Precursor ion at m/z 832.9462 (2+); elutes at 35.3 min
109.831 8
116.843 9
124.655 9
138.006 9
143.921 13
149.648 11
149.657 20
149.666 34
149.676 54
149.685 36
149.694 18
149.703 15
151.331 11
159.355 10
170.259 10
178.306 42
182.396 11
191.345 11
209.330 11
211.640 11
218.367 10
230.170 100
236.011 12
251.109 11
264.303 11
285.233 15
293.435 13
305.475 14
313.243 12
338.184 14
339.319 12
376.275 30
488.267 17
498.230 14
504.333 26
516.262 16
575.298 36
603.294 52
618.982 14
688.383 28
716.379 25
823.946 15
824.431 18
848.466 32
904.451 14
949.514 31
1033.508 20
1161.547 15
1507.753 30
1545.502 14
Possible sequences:
* (+229.16)-DGNSLTSEQQK(+229.16) | 0.99
Formula: C63[13C]8H119N17[15N]2O26
Theoretical neutral mass: 1663.8783 Da
Mass error: -0.3 ppm
Explained intensity: 46%
Species: Mus musculus
Neutral mass: 1663.878 Da
Assignments:
376.275 → y(1)+
504.333 → y(2)+
848.466 → y(5)+
949.514 → y(6)+
516.262 → b(3)+
603.294 → b(4)+
716.379 → b(5)+
904.451 → b(7)+
1033.508 → b(8)+
1161.547 → b(9)+
488.267 → a(3)+
575.298 → a(4)+
688.383 → a(5)+
823.946 → precursor-H2O++
824.431 → precursor-NH3++
230.170 → tag ion

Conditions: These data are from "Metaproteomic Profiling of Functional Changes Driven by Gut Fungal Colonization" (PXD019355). Organism: Mus musculus. Gnotobiotic mice were colonized with a bacterial consortium, a fungal consortium, both, or kept germ-free to study how gut fungi change the host proteome. Jejunal tissue was analysed with TMT 6-plex labelling, with several samples mixed in each run. Recorded for this sample: material: jejunal tissue. Digestion was done with trypsin. MS2 spectra: HCD, acquired on Orbitrap Fusion Lumos.